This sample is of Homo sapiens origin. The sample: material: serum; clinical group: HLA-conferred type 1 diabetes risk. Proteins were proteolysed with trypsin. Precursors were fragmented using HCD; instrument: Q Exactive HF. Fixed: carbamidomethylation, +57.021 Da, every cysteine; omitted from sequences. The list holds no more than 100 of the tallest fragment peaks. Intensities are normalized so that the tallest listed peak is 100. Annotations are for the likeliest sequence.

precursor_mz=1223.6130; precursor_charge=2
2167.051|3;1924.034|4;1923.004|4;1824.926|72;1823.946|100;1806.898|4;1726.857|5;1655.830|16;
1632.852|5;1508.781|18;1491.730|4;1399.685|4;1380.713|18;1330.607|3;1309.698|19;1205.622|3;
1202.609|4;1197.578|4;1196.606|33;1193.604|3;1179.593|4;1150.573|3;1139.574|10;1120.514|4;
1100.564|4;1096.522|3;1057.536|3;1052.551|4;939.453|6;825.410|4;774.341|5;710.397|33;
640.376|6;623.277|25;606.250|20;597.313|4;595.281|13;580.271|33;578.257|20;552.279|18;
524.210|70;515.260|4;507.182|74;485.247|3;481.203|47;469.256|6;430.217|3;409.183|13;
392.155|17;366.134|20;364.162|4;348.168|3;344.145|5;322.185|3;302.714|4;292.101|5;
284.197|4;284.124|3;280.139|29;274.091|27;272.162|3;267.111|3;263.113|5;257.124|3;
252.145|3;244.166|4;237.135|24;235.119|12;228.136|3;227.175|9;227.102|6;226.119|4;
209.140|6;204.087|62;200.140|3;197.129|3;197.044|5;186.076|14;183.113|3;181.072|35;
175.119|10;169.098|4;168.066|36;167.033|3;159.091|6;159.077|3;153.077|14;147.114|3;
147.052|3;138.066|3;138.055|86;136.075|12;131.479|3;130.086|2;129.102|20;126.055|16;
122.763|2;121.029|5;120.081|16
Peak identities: [(120.081, "imm(F)"), (153.077, "a1"), (175.119, "y1"), (181.072, "b1"), (252.145, "a2"), (280.139, "b2"), (322.185, "y2"), (344.145, "internal VED"), (409.183, "b3"), (469.256, "y3"), (515.260, "internal PAFQA"), (524.210, "b4"), (595.281, "a5"), (597.313, "y4"), (623.277, "b5"), (710.397, "y5"), (825.410, "y6"), (939.453, "y7"), (1052.551, "y8"), (1120.514, "b10-NH3"), (1139.574, "y9"), (1179.593, "y10-NH3"), (1196.606, "y10"), (1309.698, "y11"), (1380.713, "y12"), (1508.781, "y13"), (1655.830, "y14"), (1806.898, "y16-NH3"), (1823.946, "y16"), (1923.004, "y17"), (2167.051, "y19")]
Peptide candidates:
#1 (carb)-HVEDVPAFQALGSLNDLQFFR	90%
Molecular formula: C111H164N30O33
Precursor error: +1.5 ppm
Intensity explained: 39%
Measured neutral mass: 2445.211 Da
Order taken from the database: P6-A7